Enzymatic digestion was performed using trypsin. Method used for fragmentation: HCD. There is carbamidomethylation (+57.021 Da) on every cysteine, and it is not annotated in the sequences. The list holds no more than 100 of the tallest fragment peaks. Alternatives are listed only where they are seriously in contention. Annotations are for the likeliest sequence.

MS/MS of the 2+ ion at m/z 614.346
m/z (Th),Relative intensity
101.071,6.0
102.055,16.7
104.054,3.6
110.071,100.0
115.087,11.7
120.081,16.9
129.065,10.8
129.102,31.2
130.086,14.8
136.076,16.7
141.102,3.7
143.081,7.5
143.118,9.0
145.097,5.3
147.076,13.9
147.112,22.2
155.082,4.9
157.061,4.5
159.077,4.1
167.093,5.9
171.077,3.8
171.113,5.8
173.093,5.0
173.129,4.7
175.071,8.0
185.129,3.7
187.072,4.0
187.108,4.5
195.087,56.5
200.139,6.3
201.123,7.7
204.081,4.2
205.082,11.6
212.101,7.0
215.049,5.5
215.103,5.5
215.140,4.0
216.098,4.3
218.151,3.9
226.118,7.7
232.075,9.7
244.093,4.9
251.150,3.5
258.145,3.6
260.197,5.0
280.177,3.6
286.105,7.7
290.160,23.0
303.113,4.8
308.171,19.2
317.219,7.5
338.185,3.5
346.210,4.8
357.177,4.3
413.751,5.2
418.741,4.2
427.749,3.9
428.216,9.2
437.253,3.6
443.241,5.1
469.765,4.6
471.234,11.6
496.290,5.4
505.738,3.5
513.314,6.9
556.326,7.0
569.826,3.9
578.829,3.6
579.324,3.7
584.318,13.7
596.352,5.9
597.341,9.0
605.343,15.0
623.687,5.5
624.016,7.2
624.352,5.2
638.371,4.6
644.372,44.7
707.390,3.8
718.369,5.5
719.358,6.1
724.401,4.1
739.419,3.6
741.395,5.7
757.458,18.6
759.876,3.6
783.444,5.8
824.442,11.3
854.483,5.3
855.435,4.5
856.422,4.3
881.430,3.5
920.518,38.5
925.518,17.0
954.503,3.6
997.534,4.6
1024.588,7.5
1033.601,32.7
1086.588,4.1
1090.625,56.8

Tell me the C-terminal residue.
Alanine, symbol A.

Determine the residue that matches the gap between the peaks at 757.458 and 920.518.
Between the peaks lies a gap of 163.060, matching tyrosine (Y), for which the residue mass is 163.063.

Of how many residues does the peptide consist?
Residues: 11.

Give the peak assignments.
110.071 (imm H), 136.076 (imm Y), 143.118 (int. GL-CO), 167.093 (a2), 171.113 (int. GL), 173.093 (y2-H2O), 173.129 (int. VT-CO), 195.087 (b2), 201.123 (int. VT), 280.177 (a3), 290.160 (b3-H2O), 308.171 (b3), 443.241 (a4), 469.765 (b8 2+), 471.234 (b4), 556.326 (a5), 569.826 (b10 2+), 584.318 (b5), 605.343 (prec-H2O 2+), 644.372 (y6), 757.458 (y7), 920.518 (y8), 1033.601 (y9), 1090.625 (y10)

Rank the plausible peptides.
HGLYLPTRVTA
Certainty: very high, 99%

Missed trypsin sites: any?
Uncut after R8; total 1.

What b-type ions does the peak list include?
b2, b3, b4, b5, b8 and b10.

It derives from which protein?
Fatty acid synthase (FASN, P49327), residues 1044 to 1054.

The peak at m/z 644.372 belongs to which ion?
Ion y6 is the peak at m/z 644.372: the last 6 residues (PTRVTA), charge 1+.